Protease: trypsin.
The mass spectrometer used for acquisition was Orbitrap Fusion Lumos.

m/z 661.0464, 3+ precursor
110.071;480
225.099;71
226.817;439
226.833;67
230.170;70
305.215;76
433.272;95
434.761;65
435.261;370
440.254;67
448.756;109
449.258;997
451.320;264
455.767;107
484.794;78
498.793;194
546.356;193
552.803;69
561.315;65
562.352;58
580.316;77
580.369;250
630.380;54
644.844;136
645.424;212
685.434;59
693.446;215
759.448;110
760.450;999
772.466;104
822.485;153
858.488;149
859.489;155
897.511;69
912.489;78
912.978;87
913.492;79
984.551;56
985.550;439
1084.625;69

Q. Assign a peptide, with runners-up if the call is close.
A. {"(tmtpro)-AGIVDHVYEIEK(tmtpro)": "very high"}

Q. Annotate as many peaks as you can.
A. [(451.32, "y1"), (693.45, "y3"), (822.49, "y4"), (985.55, "y5"), (1084.63, "y6"), (433.27, "b2"), (546.36, "b3"), (645.42, "b4"), (760.45, "b5"), (897.51, "b6"), (449.26, "b6 2+"), (498.79, "b7 2+"), (644.84, "b9 2+"), (562.35, "y2-H2O"), (440.25, "b6-H2O 2+"), (110.07, "imm H"), (305.22, "whole tag")]

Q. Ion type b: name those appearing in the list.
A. b2, b3, b4, b5, b6, b7 and b9.

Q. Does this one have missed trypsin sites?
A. No missed sites.

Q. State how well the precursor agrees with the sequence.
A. The mass error is -0.2 ppm, as the calculated m/z is 661.0465.